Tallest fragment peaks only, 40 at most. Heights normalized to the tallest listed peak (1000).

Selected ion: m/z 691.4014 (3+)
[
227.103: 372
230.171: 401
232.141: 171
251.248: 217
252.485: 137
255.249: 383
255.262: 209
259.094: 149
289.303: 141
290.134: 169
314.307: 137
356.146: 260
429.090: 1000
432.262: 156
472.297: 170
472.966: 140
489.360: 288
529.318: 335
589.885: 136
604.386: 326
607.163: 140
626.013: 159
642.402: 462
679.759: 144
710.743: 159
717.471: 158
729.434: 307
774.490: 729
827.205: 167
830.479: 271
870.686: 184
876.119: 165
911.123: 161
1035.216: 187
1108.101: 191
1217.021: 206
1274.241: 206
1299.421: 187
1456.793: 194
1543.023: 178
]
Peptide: [+229.1629]-ELGISTPEELGLDK[+229.1629]I
ID confidence: weak, 50%
Alternative assignments: [+229.1629]-ELGISTPEELGIDK[+229.1629]L, weak, 50%
Peak identities (best match): 489.360 = y2; 604.386 = y3; 717.471 = y4; 774.490 = y5; 472.297 = b2; 529.318 = b3; 642.402 = b4; 729.434 = b5; 830.479 = b6; 356.146 = PEE internal; 230.171 = whole tag

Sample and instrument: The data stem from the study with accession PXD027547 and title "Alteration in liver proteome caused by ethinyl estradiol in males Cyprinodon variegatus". This sample is of Cyprinodon variegatus origin. Experimental condition: run type: fraction series; material: liver; sex: male; TMT mix: 5 ethinyl estradiol 100 ng/L pools and 5 solvent control (DMSO) pools; time: 7 days exposure. The proteins had been digested by trypsin. Acquisition instrument: LTQ Orbitrap Elite.